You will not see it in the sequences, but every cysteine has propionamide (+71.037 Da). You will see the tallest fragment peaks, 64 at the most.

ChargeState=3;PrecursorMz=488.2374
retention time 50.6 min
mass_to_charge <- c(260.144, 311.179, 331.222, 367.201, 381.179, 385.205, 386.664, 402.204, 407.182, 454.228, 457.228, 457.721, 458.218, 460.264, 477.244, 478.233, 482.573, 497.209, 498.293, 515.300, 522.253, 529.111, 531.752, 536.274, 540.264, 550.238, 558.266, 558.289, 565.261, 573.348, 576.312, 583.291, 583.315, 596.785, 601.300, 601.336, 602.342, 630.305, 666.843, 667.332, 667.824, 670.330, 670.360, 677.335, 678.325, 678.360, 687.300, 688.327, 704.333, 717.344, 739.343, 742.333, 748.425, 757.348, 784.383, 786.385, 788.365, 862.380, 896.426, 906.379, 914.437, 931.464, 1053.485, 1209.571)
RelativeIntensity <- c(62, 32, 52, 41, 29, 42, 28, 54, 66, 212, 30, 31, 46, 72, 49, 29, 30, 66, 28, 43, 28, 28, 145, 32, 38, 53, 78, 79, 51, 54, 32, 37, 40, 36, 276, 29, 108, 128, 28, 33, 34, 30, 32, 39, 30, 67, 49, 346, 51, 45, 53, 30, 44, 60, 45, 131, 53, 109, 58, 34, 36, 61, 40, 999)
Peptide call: MKVELCSFSGYK
Probability: 99%
Alternatives: nothing close
Modified residues: only the fixed ones | Formula: C65H103N15O19S2 | Precursor error: -6.3 ppm | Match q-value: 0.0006 | Taxon: Homo sapiens | Order not fixed by the main ion series: M1-K2, V3-L5, G10-K12
Assigned peaks:
- 367.201: y3
- 454.228: y4
- 601.300: y5
- 688.327: y6
- 862.380: y7
- 260.144: b2
- 601.336: b5
- 583.291: y5-H2O
- 670.330: y6-H2O
- 331.222: a3
- 573.348: a5
- 482.573: parent-NH3³⁺

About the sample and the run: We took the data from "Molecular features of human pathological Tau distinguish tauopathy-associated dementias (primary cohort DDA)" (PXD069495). Sample organism: Homo sapiens. Digest: trypsin. The experiment used timsTOF Pro as its mass spectrometer.